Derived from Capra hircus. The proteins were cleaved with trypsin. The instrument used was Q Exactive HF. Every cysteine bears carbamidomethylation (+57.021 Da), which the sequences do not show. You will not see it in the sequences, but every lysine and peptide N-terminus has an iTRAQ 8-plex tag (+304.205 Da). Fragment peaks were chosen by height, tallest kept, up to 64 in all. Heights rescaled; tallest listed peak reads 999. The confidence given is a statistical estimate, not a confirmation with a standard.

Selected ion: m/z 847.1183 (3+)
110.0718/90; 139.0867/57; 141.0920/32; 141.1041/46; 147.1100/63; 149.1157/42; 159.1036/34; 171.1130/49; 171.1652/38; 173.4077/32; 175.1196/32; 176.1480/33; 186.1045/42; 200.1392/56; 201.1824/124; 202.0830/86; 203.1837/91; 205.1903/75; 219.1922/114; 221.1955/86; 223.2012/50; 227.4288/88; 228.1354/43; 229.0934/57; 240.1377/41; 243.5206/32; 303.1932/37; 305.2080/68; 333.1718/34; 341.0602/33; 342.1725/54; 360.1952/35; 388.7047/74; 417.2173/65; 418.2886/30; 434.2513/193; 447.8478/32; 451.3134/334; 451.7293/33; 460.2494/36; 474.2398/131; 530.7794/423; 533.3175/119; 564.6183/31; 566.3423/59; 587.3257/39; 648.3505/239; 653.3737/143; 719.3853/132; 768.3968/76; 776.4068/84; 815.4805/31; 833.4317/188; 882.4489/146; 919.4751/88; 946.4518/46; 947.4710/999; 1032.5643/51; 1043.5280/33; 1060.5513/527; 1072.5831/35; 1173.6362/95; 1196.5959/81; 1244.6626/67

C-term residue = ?
That is lysine (K).

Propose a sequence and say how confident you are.
EVDAGGNLIAVSNLNDSDK (very strong, 99%)

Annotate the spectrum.
171.1130 -> int(AV); 200.1392 -> int(NL-28); 202.0830 -> int(SN); 228.1354 -> int(NL); 229.0934 -> int(GGN); 342.1725 -> int(NLN); 434.2513 -> b1; 451.3134 -> y1; 533.3175 -> b2; 566.3423 -> y2; 648.3505 -> b3; 653.3737 -> y3; 719.3853 -> b4; 768.3968 -> y4; 776.4068 -> b5; 833.4317 -> b6; 882.4489 -> y5; 919.4751 -> a7; 947.4710 -> b7; 1032.5643 -> a8; 1043.5280 -> b8-17; 1060.5513 -> b8; 1173.6362 -> b9; 1196.5959 -> y8; 1244.6626 -> b10